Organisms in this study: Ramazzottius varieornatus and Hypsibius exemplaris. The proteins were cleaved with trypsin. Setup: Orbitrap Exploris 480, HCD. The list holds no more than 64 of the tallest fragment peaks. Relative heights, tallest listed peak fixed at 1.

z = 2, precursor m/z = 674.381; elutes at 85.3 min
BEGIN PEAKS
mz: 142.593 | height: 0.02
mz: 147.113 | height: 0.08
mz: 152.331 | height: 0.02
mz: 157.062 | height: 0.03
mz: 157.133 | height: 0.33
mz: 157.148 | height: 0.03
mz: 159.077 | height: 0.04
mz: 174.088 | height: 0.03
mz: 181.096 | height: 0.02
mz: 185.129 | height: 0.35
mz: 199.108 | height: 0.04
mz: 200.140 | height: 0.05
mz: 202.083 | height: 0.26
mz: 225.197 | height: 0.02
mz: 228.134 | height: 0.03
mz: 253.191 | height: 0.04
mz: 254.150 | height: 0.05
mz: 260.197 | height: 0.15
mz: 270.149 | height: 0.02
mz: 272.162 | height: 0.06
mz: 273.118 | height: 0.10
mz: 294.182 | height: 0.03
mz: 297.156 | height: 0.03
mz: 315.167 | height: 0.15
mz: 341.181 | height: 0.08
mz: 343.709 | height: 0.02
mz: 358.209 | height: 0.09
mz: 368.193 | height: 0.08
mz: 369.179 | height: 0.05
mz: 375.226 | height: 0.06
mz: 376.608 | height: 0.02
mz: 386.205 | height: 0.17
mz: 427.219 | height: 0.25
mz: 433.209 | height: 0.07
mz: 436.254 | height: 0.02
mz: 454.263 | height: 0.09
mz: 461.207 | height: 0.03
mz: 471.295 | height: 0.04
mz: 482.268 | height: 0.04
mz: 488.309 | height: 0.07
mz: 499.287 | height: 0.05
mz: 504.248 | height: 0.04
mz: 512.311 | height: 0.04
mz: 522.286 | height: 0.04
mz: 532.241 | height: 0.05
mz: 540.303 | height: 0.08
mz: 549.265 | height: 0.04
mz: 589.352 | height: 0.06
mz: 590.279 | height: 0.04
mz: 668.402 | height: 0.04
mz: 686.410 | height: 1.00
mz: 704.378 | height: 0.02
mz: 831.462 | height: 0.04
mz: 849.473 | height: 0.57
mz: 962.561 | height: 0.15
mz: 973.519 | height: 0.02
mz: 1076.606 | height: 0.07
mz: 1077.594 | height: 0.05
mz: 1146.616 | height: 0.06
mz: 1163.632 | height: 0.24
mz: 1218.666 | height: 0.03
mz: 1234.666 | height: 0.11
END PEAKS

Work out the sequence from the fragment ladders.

Given a precursor m/z of 674.381 and a charge of 2+, the neutral mass equals 1346.747 Da.

With water plus a proton (19.018) as the starting point, the y ladder from the C-terminus reads:
y1 147.113: +128.095 = K
y2 260.197: +113.084 = L/I
y3 375.226: +115.029 = D
y4 488.309: +113.083 = L/I
y5 589.352: +101.043 = T
y6 686.410: +97.058 = P
y7 849.473: +163.063 = Y
y8 962.561: +113.088 = L/I
y9 1076.606: +114.045 = N
y10 1163.632: +87.026 = S
y11 1234.666: +71.034 = A
Gap between the last y ion and the whole peptide (MH+): 113.09 = L/I

Take a proton (1.007) as the start and read the b series from the N-terminus:
b2 185.129: +184.122 = possibly A + L/I
b3 272.162: +87.033 = S
b4 386.205: +114.043 = N
b5 499.287: +113.082 = L/I

The match is IASNLYPTLDLK (calculated mass 1346.745 Da). The steps do not tell L from I, so the letters chosen there are not shown by the ladders.

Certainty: 0.99
What each peak is: 147.113 = y1 | 157.133 = a2 | 159.077 = internal AS | 174.088 = internal SN-CO | 181.096 = internal PT-H2O | 185.129 = b2 | 199.108 = internal PT | 200.140 = internal NL-CO | 202.083 = internal SN | 228.134 = internal NL | 254.150 = b3-H2O | 260.197 = y2 | 272.162 = b3 | 273.118 = internal ASN | 297.156 = internal SNL-H2O | 315.167 = internal SNL | 343.709 = y6^2 | 358.209 = a4 | 368.193 = b4-H2O | 369.179 = b4-NH3 | 375.226 = y3 | 386.205 = b4 | 427.219 = internal PTLD | 471.295 = a5 | 482.268 = b5-NH3 | 488.309 = y4 | 499.287 = b5 | 540.303 = internal PTLDL | 589.352 = y5 | 668.402 = y6-H2O | 686.410 = y6 | 831.462 = y7-H2O | 849.473 = y7 | 962.561 = y8 | 1076.606 = y9 | 1146.616 = y10-NH3 | 1163.632 = y10 | 1234.666 = y11